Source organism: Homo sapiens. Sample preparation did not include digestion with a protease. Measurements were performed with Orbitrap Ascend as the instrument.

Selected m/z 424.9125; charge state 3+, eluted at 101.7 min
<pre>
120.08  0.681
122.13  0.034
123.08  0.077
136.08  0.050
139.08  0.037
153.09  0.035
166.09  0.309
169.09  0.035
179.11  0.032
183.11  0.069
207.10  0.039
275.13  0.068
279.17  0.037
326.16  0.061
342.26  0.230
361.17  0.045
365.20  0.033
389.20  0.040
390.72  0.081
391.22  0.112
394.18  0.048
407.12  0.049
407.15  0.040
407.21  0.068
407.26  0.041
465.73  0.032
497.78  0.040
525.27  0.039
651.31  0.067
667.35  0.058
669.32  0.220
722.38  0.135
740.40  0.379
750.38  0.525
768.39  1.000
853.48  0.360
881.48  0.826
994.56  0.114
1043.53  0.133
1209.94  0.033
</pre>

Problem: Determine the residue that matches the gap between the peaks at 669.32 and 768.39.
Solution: The peaks are 99.07 apart, matching valine (V) with residue mass 99.07.

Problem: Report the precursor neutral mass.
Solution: 1271.716 Da [(m/z − 1.00728) × 3].

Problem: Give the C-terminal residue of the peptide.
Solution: Phenylalanine, i.e. F.

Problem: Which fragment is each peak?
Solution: y(1) (166.09); y(2) (279.17); b(2) (275.13); b(4) (525.27); b(6) (669.32); b(7) (768.39); b(8) (881.48); b(9) (994.56); b(9)²⁺ (497.78); b(3)-H2O (394.18); b(6)-H2O (651.31); b(6)-H2O²⁺ (326.16); b(7)-H2O (750.38); a(7) (740.40); a(8) (853.48); imm. F (120.08)

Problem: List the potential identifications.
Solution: HHHLGSVILIF (high)

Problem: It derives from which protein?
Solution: Serine/threonine/tyrosine-interacting-like protein 1 (STYXL1, Q9Y6J8), residues 235 to 245.

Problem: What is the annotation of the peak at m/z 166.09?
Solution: The m/z 166.09 peak is y(1), meaning the last residue (F), charge 1+.